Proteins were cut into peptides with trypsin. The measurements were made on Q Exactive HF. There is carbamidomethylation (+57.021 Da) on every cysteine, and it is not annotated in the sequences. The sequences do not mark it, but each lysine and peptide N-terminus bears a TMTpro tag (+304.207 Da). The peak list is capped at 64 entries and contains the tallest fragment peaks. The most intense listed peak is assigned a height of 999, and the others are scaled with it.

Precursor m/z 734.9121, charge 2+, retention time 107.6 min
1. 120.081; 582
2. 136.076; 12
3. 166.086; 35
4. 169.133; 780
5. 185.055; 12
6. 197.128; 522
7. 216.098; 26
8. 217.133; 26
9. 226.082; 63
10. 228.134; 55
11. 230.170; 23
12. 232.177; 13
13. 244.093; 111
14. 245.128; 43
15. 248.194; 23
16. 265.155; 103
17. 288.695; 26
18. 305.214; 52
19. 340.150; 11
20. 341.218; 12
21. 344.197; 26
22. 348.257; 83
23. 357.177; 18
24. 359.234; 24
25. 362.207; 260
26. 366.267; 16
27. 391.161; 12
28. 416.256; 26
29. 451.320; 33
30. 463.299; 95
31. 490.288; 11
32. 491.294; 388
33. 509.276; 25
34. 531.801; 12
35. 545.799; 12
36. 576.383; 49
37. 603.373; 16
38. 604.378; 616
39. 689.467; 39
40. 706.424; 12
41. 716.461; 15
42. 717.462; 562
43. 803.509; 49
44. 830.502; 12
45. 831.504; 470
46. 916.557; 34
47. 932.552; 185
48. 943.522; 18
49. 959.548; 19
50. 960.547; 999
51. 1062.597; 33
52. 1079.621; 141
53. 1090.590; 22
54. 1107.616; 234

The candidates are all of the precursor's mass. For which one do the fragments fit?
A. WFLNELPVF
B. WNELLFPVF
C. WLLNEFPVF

C, WLLNEFPVF. Tally of matched b and y ions: 5 for A, 7 for B and 10 for C.

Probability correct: 0.99
Interpreted peaks: {"imm(F)": 120.081, "y1": 166.086, "internal-PV-CO": 169.133, "internal-PV": 197.128, "internal-NE-CO": 216.098, "internal-FP-CO": 217.133, "internal-NE-H2O": 226.082, "internal-LN": 228.134, "internal-NE": 244.093, "internal-FP": 245.128, "y2": 265.155, "tag ion": 305.214, "internal-LLN": 341.218, "y3-H2O": 344.197, "internal-LNE": 357.177, "y3": 362.207, "internal-NEF": 391.161, "a1": 463.299, "b1": 491.294, "y4": 509.276, "a2": 576.383, "b2": 604.378, "a3": 689.467, "b3": 717.462, "a4": 803.509, "b4": 831.504, "a5": 932.552, "b5-NH3": 943.522, "b5": 960.547, "a6": 1079.621, "b6-NH3": 1090.590, "b6": 1107.616}